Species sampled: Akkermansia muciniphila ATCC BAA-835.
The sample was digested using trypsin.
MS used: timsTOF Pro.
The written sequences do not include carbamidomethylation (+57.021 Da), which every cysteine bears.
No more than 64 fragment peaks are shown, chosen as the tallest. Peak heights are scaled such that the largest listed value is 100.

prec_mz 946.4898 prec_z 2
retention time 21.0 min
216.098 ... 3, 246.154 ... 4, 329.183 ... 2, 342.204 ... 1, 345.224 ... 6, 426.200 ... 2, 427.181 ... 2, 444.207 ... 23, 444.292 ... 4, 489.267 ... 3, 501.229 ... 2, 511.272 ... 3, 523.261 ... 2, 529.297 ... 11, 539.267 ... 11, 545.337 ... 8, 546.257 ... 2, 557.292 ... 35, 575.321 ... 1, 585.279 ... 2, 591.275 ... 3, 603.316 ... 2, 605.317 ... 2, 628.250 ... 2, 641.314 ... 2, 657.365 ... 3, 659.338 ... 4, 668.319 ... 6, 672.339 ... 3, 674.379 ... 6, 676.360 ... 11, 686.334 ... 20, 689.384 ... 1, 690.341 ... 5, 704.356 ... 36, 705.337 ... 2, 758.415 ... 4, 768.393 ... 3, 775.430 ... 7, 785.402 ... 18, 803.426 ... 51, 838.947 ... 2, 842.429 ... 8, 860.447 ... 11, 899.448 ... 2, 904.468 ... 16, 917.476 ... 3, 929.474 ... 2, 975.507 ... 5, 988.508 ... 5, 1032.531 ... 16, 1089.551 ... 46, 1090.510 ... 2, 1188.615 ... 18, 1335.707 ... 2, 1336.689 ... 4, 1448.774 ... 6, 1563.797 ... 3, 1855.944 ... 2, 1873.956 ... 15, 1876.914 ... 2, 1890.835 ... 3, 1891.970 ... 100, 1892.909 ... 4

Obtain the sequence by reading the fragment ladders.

Precursor record: m/z 946.4898 | charge 2+ | neutral mass 1890.965 Da.

Beginning at water plus a proton (19.018), read the y ions from the C-terminus:
y2 246.154: +227.136 = a gap consistent with A + R, or L/I + N, or Q + V
y3 345.224: +99.070 = V
y4 444.292: +99.068 = V
y5 545.337: +101.045 = T
y6 674.379: +129.042 = E
y8 904.468: +230.089 = a gap consistent with E + T, or M + V
y9 975.507: +71.039 = A
y10 1032.531: +57.024 = G
y 1188.615: +156.084 = a gap consistent with R, or G + V
y 1448.774: +260.159 = a gap consistent with F + L/I
y 1563.797: +115.023 = D
Subtract the last y ion from the whole peptide (MH+): 328.18 = residues left unassigned

b ladder, starting at 1.007 for a proton, read from the N-terminus:
b2 216.098: +215.091 = a gap consistent with N + T, or Q + S
b3 329.183: +113.085 = L/I
b4 444.207: +115.024 = D
b5 557.292: +113.085 = L/I
b6 704.356: +147.064 = F
b7 803.426: +99.070 = V
b8 860.447: +57.021 = G
b9 917.476: +57.029 = G
b10 988.508: +71.032 = A
b11 1089.551: +101.043 = T

Joining the ladders at b 1089.551 and y 674.379: 129.05 = E

These singly charged ions give only part of the sequence: (215.091 Da)LDLFVGGATEETVV(227.136 Da). Mass does not tell L from I, so L stands for either.

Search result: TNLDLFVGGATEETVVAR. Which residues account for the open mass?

- TN: calculated 215.091, observed 215.091
- AR: calculated 227.138, observed 227.136
Calculated mass 1890.969 Da; observed 1890.965 Da.

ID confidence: 0.99
Ions assigned:
m/z 216.10: b2
m/z 246.15: y2
m/z 329.18: b3
m/z 342.20: internal-LDL
m/z 345.22: y3
m/z 426.20: b4-H2O
m/z 427.18: b4-NH3
m/z 444.21: b4
m/z 444.29: y4
m/z 489.27: internal-LDLF
m/z 529.30: a5
m/z 545.34: y5
m/z 557.29: b5
m/z 657.37: y6-NH3
m/z 659.34: y13-H2O^2
m/z 674.38: y6
m/z 676.36: a6
m/z 704.36: b6
m/z 775.43: a7
m/z 785.40: y7-H2O
m/z 803.43: b7
m/z 838.95: y16^2
m/z 842.43: b8-H2O
m/z 860.45: b8
m/z 899.45: b9-H2O
m/z 904.47: y8
m/z 917.48: b9
m/z 975.51: y9
m/z 988.51: b10
m/z 1032.53: y10
m/z 1089.55: b11
m/z 1188.62: y12
m/z 1335.71: y13
m/z 1448.77: y14
m/z 1563.80: y15
m/z 1891.97: precursor